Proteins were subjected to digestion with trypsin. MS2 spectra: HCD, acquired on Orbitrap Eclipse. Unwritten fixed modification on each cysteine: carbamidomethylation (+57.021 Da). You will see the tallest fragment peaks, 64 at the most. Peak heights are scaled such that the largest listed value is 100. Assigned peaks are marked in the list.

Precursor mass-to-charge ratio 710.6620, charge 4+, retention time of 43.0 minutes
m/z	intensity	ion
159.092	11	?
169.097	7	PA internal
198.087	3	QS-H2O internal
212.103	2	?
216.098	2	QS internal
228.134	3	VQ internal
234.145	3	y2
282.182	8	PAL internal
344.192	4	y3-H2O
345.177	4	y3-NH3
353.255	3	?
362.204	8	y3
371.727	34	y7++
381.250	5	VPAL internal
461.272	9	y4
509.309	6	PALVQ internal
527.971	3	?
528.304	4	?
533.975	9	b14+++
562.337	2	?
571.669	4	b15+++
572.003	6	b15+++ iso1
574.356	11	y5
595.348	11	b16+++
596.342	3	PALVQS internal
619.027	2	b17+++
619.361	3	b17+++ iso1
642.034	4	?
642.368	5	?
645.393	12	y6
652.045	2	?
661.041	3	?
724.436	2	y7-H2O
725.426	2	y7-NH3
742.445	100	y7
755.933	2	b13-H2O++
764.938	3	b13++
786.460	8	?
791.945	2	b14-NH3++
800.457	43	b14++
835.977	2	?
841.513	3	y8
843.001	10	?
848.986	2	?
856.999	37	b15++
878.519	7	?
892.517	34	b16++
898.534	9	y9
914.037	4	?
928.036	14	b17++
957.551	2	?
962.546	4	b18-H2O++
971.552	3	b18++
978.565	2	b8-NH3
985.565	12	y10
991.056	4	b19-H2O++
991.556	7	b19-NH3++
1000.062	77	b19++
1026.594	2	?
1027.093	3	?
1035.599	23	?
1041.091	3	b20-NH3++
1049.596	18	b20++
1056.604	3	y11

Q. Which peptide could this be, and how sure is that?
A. KVNVNQRRYALVSAIAASGVPALVQSK
Confidence: 99%
Competing matches: n/a

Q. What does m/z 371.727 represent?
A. The ion observed at m/z 371.727 is y7++. It represents the last 7 residues (PALVQSK), charge 2+.